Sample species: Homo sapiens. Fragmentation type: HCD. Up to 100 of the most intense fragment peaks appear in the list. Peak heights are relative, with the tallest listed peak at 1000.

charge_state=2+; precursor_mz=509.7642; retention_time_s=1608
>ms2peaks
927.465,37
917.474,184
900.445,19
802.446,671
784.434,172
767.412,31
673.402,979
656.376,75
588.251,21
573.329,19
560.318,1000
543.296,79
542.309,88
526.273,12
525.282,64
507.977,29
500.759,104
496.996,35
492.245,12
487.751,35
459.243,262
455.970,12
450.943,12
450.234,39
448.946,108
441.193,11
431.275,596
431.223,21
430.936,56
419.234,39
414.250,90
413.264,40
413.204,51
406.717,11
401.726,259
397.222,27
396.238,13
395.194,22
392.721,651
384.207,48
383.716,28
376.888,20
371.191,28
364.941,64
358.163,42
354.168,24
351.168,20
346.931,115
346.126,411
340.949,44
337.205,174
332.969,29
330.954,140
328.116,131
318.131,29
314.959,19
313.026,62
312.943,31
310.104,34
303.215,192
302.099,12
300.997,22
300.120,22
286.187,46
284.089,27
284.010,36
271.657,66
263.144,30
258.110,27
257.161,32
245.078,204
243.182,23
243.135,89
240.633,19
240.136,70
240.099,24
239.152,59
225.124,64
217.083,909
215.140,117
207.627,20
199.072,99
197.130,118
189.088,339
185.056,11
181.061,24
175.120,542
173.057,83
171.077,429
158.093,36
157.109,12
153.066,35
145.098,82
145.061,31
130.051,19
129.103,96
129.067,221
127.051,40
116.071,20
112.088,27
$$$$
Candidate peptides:
- TDELEQKR: 99%
Mods: none | Elemental formula: C41H71N13O17 | Calculated mass: 1017.5091 Da | Error: +4.7 ppm | Bonds covered: 7 of 7 | Protein match: tRNA selenocysteine 1-associated protein 1 (TRNAU1AP, Q9NX07) | Species: Homo sapiens
Ion assignments:
immonium R-NH3 112.088
y1-H2O 157.109
y1-NH3 158.093
y1 175.120
a2 189.088
b2-H2O 199.072
int EL-CO 215.140
b2 217.083
int EL-H2O 225.124
int EQ-H2O 240.099
int EL 243.135
int DE 245.078
int QK 257.161
int EQ 258.110
y4-H2O++ 271.657
y2-NH3 286.187
y2 303.215
a3 318.131
b3-H2O 328.116
y5++ 337.205
b3 346.126
int DEL 358.163
int LEQ 371.191
y6-H2O++ 392.721
y6++ 401.726
y3-H2O 413.264
y3-NH3 414.250
y3 431.275
y7-H2O++ 450.234
y7++ 459.243
precursor-H2O++ 500.759
y4-H2O 542.309
y4-NH3 543.296
y4 560.318
b5 588.251
y5-NH3 656.376
y5 673.402
y6-H2O 784.434
y6 802.446
y7-NH3 900.445
y7 917.474